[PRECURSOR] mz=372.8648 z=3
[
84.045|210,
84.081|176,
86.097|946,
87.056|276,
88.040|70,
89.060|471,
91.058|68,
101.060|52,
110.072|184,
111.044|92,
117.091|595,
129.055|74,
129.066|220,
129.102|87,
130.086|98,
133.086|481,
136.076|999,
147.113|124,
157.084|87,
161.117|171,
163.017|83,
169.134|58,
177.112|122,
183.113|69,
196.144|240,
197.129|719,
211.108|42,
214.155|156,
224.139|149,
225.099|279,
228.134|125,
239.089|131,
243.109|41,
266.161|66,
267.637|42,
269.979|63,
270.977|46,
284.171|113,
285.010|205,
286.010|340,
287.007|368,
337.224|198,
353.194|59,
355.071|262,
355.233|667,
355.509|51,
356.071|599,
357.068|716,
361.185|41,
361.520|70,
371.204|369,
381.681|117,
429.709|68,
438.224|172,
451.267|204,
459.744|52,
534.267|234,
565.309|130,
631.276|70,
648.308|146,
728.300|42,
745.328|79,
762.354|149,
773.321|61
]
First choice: QILNNYSHK
Confidence: 0.99
Alternatives: none in contention
Mods: none | Chemical formula: C49H77N15O15 | Error: +0.2 ppm | Matched intensity: 49% | Cleavages seen: 7 of 8 | Neutral mass: 1115.573 Da | Order taken from the database: Q1-I2
Peak labels: y1 at 147.113, y2 at 284.171, y3 at 371.204, y4 at 534.267, y4++ at 267.637, y5 at 648.308, y6 at 762.354, y6++ at 381.681, y7++ at 438.224, b3 at 355.233, y1-H2O at 129.102, y1-NH3 at 130.086, y2-H2O at 266.161, y3-H2O at 353.194, y6-NH3 at 745.328, y7-NH3++ at 429.709, b2-H2O at 224.139, b3-H2O at 337.224, b4-H2O at 451.267, b5-H2O at 565.309, a2 at 214.155, internal SH at 225.099, internal LN at 228.134, immonium Q-NH3 at 84.045, immonium K-NH3 at 84.081, immonium L/I at 86.097, immonium N at 87.056, immonium H at 110.072, immonium Y at 136.076

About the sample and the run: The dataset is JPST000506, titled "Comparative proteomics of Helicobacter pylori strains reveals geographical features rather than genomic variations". The sample was digested using trypsin.